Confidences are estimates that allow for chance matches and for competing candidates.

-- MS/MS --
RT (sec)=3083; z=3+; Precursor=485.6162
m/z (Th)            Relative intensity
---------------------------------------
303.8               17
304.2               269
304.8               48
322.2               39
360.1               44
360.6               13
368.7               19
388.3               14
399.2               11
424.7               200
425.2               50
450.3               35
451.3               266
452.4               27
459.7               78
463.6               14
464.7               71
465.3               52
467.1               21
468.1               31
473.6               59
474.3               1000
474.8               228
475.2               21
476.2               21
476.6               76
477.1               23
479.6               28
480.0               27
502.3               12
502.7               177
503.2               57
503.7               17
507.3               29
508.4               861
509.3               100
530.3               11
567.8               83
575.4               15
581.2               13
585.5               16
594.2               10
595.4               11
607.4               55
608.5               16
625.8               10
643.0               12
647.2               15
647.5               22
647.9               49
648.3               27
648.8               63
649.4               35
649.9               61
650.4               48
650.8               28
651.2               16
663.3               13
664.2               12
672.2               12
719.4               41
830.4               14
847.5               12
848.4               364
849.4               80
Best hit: (tmtpro)-VEDAEVGK(tmtpro), 0.99
Formula: C51[13C]14H109N11[15N]4O21
Calculated monoisotopic mass: 1453.8274 Da
Precursor error: -0.4 ppm
Matched intensity: 67%
Cleavages seen: 5 of 7
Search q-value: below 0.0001
Species: Streptomyces formicae
Precursor neutral mass: 1453.827 Da
Identified fragments: {"y1": 451.3, "y2": 508.4, "y3": 607.4, "y3++": 304.2, "b3": 648.3, "b4": 719.4, "b5": 848.4, "b5++": 424.7, "b6++": 474.3, "b7++": 502.7, "y1 isotope": 452.4, "y2 isotope": 509.3, "y3 isotope": 608.5, "b5 isotope": 849.4}

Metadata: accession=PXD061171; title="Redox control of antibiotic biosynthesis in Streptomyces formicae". This one is from Streptomyces formicae. The sample: material: whole-cell biomass; medium: SFM agar; time: 5 days growth. The digestion used trypsin. The fragmentation method was CID, and the measurements were made on Orbitrap Eclipse. Fragment masses are of low resolution, good to about 0.5 m/z.